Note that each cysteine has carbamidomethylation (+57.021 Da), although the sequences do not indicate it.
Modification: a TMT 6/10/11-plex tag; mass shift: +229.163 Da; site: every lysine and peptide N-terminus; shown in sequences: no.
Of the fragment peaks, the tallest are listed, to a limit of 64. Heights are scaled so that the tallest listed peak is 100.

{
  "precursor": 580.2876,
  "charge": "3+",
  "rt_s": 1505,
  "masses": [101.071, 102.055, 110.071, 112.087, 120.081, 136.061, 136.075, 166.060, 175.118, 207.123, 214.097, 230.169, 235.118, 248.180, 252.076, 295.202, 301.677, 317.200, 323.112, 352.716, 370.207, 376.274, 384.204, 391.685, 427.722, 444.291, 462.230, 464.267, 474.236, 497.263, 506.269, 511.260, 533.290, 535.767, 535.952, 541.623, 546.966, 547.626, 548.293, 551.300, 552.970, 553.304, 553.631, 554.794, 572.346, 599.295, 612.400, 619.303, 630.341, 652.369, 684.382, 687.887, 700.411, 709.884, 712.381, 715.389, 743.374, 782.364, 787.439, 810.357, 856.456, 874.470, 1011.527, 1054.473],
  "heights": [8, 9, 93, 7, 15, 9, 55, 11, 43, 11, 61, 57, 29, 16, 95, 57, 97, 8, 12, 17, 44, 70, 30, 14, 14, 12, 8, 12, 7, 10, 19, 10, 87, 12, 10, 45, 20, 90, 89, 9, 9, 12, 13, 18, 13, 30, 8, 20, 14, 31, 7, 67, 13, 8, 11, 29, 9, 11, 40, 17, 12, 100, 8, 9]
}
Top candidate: SFS(ph)PHSSQQGVLR [0.98]
Modified residues: phosphorylation on S3 | Theoretical neutral mass: 1737.8402 Da | Share of listed intensity explained: 41% | From protein: Zinc phosphodiesterase ELAC protein 2 (elac2, F1QHE2) | Location: 191-203 | Neutral mass: 1737.841 Da | Order taken from the database: G10-L12
Explained peaks:
  175.118 y1
  444.291 y4
  572.346 y5
  700.411 y6
  787.439 y7
  874.470 y8
  1011.527 y9
  506.269 y9 2+
  554.794 y10 2+
  317.200 b1
  464.267 b2
  856.456 y8-H2O
  497.263 y9-H2O 2+
  533.290 b3-H3PO4
  630.341 b4-H3PO4
  384.204 b5-H3PO4 2+
  427.722 b6-H3PO4 2+
  599.295 b9-H3PO4 2+
  547.626 parent-H3PO4 3+
  101.071 Imm-Q
  110.071 Imm-H
  112.087 Imm-R-NH3
  120.081 Imm-F
  230.169 whole tag

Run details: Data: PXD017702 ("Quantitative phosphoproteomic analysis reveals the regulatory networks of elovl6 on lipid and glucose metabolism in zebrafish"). organism=Danio rerio. The sample: material: liver; extract: IMAC phosphopeptide enrichment; tmt mix: wild type and elovl6 knockout livers. The protease used was trypsin. The mass spectrometer used was Q Exactive Plus, with HCD as the fragmentation method.